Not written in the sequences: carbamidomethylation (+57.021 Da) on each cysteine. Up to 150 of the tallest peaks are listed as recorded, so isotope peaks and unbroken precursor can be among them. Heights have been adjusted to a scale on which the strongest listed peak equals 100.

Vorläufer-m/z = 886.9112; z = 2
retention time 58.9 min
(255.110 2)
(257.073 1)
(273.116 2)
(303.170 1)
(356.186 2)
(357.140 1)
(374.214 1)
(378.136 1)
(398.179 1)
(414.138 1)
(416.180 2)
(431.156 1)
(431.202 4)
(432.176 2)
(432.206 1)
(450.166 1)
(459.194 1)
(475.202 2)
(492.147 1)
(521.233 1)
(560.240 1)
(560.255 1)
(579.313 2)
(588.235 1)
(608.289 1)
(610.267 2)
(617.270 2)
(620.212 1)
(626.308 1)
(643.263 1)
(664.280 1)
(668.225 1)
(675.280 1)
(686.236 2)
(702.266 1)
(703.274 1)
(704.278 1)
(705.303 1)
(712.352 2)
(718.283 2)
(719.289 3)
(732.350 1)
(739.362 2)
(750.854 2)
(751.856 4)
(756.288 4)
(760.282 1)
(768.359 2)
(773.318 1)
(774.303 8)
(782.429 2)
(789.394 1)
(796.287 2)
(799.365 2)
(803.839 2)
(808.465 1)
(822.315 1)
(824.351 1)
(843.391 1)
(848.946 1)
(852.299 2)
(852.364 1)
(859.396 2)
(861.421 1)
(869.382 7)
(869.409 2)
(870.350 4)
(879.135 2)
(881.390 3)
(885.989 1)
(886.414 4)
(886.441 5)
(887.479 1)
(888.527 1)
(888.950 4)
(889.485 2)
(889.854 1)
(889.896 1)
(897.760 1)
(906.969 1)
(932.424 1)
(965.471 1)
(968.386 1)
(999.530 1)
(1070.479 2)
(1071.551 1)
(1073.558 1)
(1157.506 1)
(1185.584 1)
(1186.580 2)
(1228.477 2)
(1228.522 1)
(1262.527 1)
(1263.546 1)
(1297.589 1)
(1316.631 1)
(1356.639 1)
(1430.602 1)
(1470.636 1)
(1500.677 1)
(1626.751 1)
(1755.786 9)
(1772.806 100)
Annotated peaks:
  1772.806 p+
  774.303 b7+
  869.382 b8-H2O+
  756.288 b7-H2O+
  870.350 b8-NH3+
  431.202 a4+
  739.362 y6+
  869.409 y7-NH3+
  273.116 b3+
  799.365 y13-NH3++
  686.236 b6-NH3+
  750.854 y12++
  255.110 b3-H2O+
  560.240 a5+
  432.206 a4+ isotope
  703.274 b6+
  1500.677 y12+
  374.214 y3+
  459.194 b4+
  1262.527 b11+
  704.278 b6+ isotope
  588.235 b5+
  1185.584 y10+
  1297.589 y11-NH3+
  1470.636 b13+
  608.289 y5-NH3+
Best match: GTNWQ(deam)DAIFNNHAQR, very likely
Modified residues: deamidation on Q5 | Chemical formula: C76H109N25O25 | Calculated monoisotopic mass: 1771.8026 Da | Matched intensity: 56% | From protein: TonB-linked outer membrane protein, SusC/RagA family (SAMN05444388_101374, A0A1M5GE35)

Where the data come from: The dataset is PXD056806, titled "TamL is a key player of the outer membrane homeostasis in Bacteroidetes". The analysed material came from Flavobacterium johnsoniae. Sample conditions: medium: CYE medium. The proteins were cleaved with trypsin. The instrument used was timsTOF Pro.